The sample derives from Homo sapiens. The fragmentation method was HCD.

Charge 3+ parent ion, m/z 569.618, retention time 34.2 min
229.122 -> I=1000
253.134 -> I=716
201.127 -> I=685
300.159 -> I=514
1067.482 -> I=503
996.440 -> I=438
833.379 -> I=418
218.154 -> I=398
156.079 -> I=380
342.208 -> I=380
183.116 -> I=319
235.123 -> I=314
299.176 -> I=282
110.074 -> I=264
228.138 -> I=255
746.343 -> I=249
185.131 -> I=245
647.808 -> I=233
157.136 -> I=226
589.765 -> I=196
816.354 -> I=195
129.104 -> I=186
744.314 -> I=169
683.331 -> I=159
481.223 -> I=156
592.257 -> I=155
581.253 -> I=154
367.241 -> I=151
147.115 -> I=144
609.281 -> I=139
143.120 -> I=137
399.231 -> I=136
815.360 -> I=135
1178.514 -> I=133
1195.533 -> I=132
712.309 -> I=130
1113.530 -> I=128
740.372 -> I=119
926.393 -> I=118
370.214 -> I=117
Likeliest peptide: LDLAVQAYSHQNNPH
Conf.: secure
Molecular formula: C74H111N23O24
Calculated mass: 1705.8172 Da
Explained intensity: 80%
Cleavages seen: 12 of 14
Taxon: Homo sapiens
Residues whose order the peaks leave open: L1-D2
Peak assignments:
  110.074 immonium H
  156.079 y1
  157.136 LA-28 internal
  185.131 LA internal
  201.127 a2
  228.138 VQ internal
  229.122 b2
  235.123 y2-18
  253.134 y2
  299.176 AVQ internal
  300.159 DLA internal
  342.208 b3
  370.214 AVQA internal
  399.231 DLAV internal
  481.223 y4
  589.765 y10-17^2+
  592.257 y5-17
  609.281 y5
  647.808 y11^2+
  683.331 y12^2+
  746.343 y6
  815.360 y7-18
  816.354 y7-17
  833.379 y7
  996.440 y8
  1067.482 y9
  1178.514 y10-17
  1195.533 y10